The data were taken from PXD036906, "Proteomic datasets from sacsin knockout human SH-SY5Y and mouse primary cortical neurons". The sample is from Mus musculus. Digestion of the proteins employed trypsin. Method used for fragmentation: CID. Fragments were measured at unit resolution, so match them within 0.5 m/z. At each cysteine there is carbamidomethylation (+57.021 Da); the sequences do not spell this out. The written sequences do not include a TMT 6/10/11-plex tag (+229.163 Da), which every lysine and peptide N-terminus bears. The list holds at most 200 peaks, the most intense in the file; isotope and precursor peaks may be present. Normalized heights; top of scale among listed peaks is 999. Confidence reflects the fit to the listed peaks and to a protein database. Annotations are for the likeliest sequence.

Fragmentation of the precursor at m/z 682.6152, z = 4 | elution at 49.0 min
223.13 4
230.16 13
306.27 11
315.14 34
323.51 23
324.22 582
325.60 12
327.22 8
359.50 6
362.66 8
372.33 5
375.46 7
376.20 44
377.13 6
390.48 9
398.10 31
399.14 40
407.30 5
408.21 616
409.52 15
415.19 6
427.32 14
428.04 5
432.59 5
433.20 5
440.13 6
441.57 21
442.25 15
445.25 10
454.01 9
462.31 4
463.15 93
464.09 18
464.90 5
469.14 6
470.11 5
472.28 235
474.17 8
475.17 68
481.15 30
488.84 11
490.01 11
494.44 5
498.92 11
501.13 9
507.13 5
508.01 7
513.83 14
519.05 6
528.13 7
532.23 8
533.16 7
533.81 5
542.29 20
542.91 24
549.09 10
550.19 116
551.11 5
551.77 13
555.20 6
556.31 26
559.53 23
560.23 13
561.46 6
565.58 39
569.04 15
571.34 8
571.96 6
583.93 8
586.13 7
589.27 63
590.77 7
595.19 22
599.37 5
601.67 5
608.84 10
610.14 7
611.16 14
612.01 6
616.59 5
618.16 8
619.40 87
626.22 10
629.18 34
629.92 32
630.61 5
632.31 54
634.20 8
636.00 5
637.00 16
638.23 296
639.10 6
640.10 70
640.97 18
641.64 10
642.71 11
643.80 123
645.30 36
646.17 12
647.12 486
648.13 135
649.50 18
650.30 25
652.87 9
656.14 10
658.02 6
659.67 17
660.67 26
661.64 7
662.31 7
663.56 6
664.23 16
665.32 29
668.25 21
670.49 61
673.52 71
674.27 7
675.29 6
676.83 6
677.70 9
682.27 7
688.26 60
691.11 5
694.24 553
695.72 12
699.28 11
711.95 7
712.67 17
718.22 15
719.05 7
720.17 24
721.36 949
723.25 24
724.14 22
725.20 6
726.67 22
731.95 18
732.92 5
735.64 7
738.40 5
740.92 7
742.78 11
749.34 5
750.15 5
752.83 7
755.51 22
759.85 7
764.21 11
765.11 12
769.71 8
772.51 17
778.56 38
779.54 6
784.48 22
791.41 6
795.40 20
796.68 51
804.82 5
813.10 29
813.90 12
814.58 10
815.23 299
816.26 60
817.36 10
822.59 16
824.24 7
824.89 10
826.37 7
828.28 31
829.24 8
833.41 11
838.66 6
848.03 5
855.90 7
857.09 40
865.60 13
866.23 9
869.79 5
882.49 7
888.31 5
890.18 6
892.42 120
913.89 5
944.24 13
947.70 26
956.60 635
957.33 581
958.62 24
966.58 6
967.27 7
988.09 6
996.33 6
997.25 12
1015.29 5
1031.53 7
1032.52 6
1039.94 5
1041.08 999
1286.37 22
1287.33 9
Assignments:
376.20 → y1 +K
463.15 → y2 +S
550.19 → y3 +S
647.12 → y4 +P
324.22 → y4++
815.23 → y6 +PA
408.21 → y6++
595.19 → y10++
1286.37 → y11 +P
643.80 → y11++
556.31 → b4
721.36 → b11++
892.42 → b15++
956.60 → b16++ +E
1041.08 → b18++ +PA
629.18 → y4-H2O
377.13 → y1 isotope
464.09 → y2 isotope
551.11 → y3 isotope
648.13 → y4 isotope
816.26 → y6 isotope
1287.33 → y11 isotope
Peptide candidates:
1. SD[Dehydrated]AAPAASDSKPSSAEPAPSSK (possible, 45%)
2. S[Dehydrated]DAAPAASDSKPSSAEPAPSSK (possible, 40%)
Positional isomers that this scan does not fully resolve.
Species: Mus musculus